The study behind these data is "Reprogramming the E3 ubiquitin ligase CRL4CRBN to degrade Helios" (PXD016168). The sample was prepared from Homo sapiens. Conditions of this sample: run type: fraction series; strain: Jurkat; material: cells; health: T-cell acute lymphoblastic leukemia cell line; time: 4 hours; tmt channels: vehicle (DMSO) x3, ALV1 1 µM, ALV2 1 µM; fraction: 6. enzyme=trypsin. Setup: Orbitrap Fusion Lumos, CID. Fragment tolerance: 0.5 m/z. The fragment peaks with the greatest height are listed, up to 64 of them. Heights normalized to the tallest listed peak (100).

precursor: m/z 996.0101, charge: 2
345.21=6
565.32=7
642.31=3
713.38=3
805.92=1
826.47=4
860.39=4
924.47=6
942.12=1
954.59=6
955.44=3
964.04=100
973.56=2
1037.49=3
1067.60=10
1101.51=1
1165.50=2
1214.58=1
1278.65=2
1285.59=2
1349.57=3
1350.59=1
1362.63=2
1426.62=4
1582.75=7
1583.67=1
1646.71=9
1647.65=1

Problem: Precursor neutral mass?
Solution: Take the m/z, subtract 1.00728, multiply what remains by 2, and you get 1990.006 Da.

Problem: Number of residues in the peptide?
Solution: Its length is 15 residues.

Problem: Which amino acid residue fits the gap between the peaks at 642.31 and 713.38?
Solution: With a residue mass of 71.04, alanine (A) matches the gap of 71.07.

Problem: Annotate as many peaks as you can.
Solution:
1067.60 → b8
1646.71 → y14
565.32 → y4
954.59 → b7
924.47 → y7
345.21 → b1
1426.62 → b11
826.47 → b6
642.31 → b4
1349.57 → y11
713.38 → b5
955.44 → b7+i
1037.49 → y8
1278.65 → y10
1647.65 → y14+i
1350.59 → y11+i

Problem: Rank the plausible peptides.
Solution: [TMT6plex]-DPAEALQLPM[Oxidation]DYVQR [99%]

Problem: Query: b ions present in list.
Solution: b1, b4, b5, b6, b7, b8 and b11.

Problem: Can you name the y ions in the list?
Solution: y4, y7, y8, y10, y11 and y14.